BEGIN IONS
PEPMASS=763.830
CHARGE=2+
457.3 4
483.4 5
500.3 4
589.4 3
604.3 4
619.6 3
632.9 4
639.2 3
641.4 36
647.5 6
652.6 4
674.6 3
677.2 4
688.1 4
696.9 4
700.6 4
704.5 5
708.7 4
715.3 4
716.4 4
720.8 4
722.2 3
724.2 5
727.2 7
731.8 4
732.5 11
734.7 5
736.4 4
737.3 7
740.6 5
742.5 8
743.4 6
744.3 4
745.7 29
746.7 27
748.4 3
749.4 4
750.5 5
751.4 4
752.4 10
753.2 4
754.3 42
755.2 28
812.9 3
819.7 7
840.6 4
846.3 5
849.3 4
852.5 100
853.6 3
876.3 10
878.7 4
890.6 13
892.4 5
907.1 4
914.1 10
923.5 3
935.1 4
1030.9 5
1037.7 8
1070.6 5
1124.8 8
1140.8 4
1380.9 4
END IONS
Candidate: SSDLSM(ox)ASQM(ox)FYK
Reliability: 90%
Runners-up: -
Modified residues: oxidation on M6 and oxidation on M10; Molecular formula: C64H99N15O24S2; Explained intensity: 18%; Cleavages seen: 7 of 12; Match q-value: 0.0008; Protein match: Uncharacterized protein (SELMODRAFT_166326, D8QX58); Residues: 182-194; Organism: Selaginella moellendorffii
Ions assigned:
  457.3 y3
  732.5 y5
  819.7 y6
  890.6 y7
  1037.7 y8
  1124.8 y9
  923.5 b9
  1070.6 b10
  754.3 precursor-H2O^2

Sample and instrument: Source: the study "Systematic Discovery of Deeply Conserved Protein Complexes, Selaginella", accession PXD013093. Organism: Selaginella moellendorffii. Sample conditions: run type: fraction series; material: green tissue; extract: native protein extract, size exclusion chromatography; fraction: SEC fraction 30. Digestion enzyme: trypsin. Run on Orbitrap Fusion Lumos. Fragments were measured at unit resolution, so match them within 0.5 m/z.